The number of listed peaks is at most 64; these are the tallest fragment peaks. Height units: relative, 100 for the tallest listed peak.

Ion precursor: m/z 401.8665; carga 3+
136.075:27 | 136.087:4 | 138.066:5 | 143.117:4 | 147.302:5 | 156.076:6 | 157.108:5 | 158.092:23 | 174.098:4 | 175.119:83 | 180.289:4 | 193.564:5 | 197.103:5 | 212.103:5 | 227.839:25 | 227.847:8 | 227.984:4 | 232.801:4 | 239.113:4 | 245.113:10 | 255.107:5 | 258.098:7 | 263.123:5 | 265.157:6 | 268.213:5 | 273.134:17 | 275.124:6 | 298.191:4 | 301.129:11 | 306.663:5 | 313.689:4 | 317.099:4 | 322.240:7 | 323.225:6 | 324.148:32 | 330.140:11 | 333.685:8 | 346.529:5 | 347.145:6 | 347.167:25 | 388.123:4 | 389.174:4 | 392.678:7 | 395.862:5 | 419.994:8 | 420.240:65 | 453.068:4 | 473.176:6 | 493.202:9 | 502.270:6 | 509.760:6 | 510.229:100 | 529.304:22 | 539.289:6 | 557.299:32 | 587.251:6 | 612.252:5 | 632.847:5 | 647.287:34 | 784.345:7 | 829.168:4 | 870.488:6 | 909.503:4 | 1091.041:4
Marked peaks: 175.119 y1, 347.167 y3, 510.229 y4, 647.287 y5, 324.148 y5^2, 784.345 y6, 392.678 y6^2, 420.240 b1, 557.299 b2, 157.108 y1-18, 158.092 y1-17, 330.140 y3-17, 493.202 y4-17, 539.289 b2-18, 529.304 a2, 395.862 p-18^3, 273.134 internal HY-28, 275.124 internal HH, 301.129 internal HY, 473.176 internal HYGD, 136.075 immonium Y
Peptide: (tmtpro)-DHHYGDR (0.98)
Chemical formula: C45[13C]7H75N15[15N]2O16; Monoisotopic mass: 1202.5753 Da; Error: +1.9 ppm; Matched intensity: 69%; Bonds covered: 5 of 6; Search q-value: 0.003; From protein: Chromodomain-helicase-DNA-binding protein 2 (CHD2, O14647); Precursor neutral mass: 1202.578 Da

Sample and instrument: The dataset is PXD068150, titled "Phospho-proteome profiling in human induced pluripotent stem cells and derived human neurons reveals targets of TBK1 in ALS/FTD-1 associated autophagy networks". The sample originates from Homo sapiens. Recorded for this sample: method: TMTpro 18-plex, Orbitrap HCD MS2. The digest was prepared with trypsin. For these spectra the fragmentation method was HCD.